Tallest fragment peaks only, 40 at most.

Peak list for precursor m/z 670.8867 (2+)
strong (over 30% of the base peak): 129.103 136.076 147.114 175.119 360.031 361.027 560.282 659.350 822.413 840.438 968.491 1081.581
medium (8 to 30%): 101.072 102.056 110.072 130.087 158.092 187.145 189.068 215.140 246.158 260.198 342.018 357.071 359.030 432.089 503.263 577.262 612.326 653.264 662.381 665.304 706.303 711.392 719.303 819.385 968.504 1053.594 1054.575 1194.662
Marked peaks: {"y1 +K": 147.114, "y2 +L": 260.198, "b5": 612.326, "b6 +V": 711.392, "b7 +E": 840.438, "b8 +Q": 968.491, "b9 +I": 1081.581, "b10 +L": 1194.662, "y1-18": 129.103, "y1-17": 130.087, "p-17^2+": 662.381, "immonium Q": 101.072, "immonium E": 102.056}
Call: RQQAQVEQILK
Posterior probability: 99%
Next best: none in contention
Backbone bonds with an ion: 6 of 10
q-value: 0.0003
Measured neutral mass: 1339.759 Da
Stretches of unproven order: R1-Q5

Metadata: The sample comes from Enterobacter cloacae. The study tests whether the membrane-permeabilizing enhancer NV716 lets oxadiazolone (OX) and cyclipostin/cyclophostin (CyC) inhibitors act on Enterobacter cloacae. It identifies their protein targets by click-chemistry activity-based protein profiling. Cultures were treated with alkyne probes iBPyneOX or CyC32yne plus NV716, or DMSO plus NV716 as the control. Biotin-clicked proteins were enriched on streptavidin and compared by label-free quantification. The sample: strain: ATCC 23355; material: cell lysate; extract: streptavidin enrichment of click-labelled proteins. For digestion, trypsin was used. MS instrument: Q Exactive Plus. Fragment peaks have been charge-reduced to 1+ wherever their charge could be determined.